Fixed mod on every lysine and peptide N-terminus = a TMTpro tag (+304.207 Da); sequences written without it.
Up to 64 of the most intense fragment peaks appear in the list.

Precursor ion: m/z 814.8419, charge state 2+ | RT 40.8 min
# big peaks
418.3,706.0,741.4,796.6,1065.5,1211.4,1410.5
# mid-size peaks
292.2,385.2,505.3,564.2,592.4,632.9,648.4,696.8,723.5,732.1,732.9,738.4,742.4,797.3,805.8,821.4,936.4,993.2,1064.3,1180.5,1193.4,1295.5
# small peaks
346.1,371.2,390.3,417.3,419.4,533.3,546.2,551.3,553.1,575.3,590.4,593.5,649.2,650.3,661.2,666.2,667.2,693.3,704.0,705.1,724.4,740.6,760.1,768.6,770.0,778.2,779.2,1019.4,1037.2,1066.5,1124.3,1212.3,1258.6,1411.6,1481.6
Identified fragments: [(564.2, "y5+"), (693.3, "y6+ +E"), (1037.2, "y9+ +NDD"), (1124.3, "y10+ +S"), (1211.4, "y11+ +S"), (418.3, "b1+ +I"), (505.3, "b2+ +S"), (592.4, "b3+ +S"), (821.4, "b5+ +ND"), (936.4, "b6+ +D"), (1065.5, "b7+ +E"), (1180.5, "b8+ +D"), (1295.5, "b9+ +D"), (1410.5, "b10+ +D"), (1481.6, "b11+ +A"), (546.2, "y5-H2O+"), (1193.4, "y11-H2O+"), (390.3, "a1+"), (805.8, "precursor-H2O++"), (419.4, "b1+ 13C"), (593.5, "b3+ 13C"), (1066.5, "b7+ 13C"), (1212.3, "y11+ 13C"), (1411.6, "b10+ 13C")]
Proposed peptide: ISSNDDEDDDAE
ID confidence: 0.99
Mods: only the fixed ones; Molecular formula: C57[13C]7H98N14[15N]2O33; Monoisotopic mass: 1627.6658 Da; Error: +2.1 ppm; Bond coverage: 10 of 11; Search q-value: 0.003; Protein: Large ribosomal subunit protein eL22 (RpL22, P50887); Protein's organism: Drosophila melanogaster; Measured neutral mass: 1627.669 Da; Stretches of unproven order: N4-D5

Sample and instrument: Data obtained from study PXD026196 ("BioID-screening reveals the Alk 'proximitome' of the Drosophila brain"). The biological source of the sample is Drosophila melanogaster. Recorded for this sample: material: larval brain; extract: streptavidin pull-down of biotinylated proteins. Digestion: trypsin. Fragment spectra were generated by CID and measured on Orbitrap Fusion Lumos. Expect fragment mass errors of up to 0.5 m/z.